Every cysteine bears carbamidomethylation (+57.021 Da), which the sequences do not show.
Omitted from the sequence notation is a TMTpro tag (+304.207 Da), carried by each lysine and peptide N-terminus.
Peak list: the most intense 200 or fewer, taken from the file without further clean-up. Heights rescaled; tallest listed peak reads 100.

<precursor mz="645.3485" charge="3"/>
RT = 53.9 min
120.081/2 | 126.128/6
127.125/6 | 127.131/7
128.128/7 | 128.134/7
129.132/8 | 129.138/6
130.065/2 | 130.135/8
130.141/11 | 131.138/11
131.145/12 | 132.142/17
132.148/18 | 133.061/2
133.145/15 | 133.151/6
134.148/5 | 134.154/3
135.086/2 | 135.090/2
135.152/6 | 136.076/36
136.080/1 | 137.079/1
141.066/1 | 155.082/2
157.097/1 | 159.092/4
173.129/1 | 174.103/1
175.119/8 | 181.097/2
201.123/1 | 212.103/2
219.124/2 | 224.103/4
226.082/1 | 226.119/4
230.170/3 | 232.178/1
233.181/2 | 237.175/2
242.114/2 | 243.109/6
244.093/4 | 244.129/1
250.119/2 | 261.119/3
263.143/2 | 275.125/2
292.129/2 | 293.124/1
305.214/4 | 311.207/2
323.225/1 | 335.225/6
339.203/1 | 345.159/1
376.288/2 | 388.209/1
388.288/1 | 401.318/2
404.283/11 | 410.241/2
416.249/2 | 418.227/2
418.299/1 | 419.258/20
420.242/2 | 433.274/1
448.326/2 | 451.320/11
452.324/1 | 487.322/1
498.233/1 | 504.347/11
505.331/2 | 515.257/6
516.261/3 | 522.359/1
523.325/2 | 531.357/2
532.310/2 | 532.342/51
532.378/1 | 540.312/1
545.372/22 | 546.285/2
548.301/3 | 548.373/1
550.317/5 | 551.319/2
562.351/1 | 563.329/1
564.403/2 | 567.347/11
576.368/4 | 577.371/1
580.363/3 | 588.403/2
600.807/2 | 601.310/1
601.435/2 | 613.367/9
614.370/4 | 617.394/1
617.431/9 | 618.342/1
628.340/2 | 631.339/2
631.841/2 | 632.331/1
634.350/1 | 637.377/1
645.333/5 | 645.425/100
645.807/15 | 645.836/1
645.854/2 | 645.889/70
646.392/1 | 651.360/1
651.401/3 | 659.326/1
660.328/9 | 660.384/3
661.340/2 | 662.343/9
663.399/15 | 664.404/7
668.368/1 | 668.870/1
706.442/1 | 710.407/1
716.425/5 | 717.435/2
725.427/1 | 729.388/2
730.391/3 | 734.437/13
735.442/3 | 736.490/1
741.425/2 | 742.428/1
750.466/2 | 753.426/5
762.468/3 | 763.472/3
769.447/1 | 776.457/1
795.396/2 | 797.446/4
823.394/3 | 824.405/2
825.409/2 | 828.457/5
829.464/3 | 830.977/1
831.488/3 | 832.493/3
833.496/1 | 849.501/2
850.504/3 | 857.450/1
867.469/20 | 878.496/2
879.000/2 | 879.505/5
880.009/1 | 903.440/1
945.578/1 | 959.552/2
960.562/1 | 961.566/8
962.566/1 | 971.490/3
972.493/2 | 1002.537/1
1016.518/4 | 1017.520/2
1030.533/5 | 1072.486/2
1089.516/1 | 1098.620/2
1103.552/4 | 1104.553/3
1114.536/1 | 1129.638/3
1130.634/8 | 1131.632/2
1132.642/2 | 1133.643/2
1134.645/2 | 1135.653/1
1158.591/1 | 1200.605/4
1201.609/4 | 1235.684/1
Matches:
1) VTASAPSGMSQPLLDR, probability 0.99
Mods: only the fixed ones | Monoisotopic mass: 1933.0264 Da | Share of listed intensity explained: 30% | Bonds covered: 11 of 15 | From protein: Ephrin type-B receptor 3 (Ephb3, P54754) | Position in protein: 899-914 | Taxon: Mus musculus | Observed mass: 1933.024 Da
Explained peaks: tag reporter = 126.13, tag reporter = 127.13, tag reporter = 127.13, tag reporter = 128.13, tag reporter = 128.13, tag reporter = 129.13, tag reporter = 129.14, tag reporter = 130.14, tag reporter = 130.14, tag reporter = 131.14, tag reporter = 131.15, tag reporter = 132.14, tag reporter = 132.15, tag reporter = 133.15, tag reporter = 133.15, tag reporter = 134.15, tag reporter = 134.15, tag reporter = 135.15, y1 = 175.12, tag ion = 305.21, a1 = 376.29, b1 = 404.28, b2-H2O = 487.32, b2 = 505.33, a3 = 548.37, b3 = 576.37, b3 isotope = 577.37, y11++ = 600.81, y11++ isotope = 601.31, y5 = 613.37, y5 isotope = 614.37, b4 = 663.40, b4 isotope = 664.40, a5 = 706.44, b5-H2O = 716.43, b5 = 734.44, b5 isotope = 735.44, y6 = 741.43, y6 isotope = 742.43, y7 = 828.46, y7 isotope = 829.46, b6 = 831.49, b6 isotope = 832.49, b6 2nd isotope = 833.50, y9 = 1016.52, y9 isotope = 1017.52, y10 = 1103.55, y10 isotope = 1104.55, y11 = 1200.61, y11 isotope = 1201.61

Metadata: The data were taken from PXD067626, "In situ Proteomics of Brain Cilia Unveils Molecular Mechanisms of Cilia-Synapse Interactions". This one is from Mus musculus. Sample conditions: extract: streptavidin-enriched biotinylated proteins; fraction: fraction 6. Proteolysis was carried out with trypsin. The spectra were recorded with HCD fragmentation.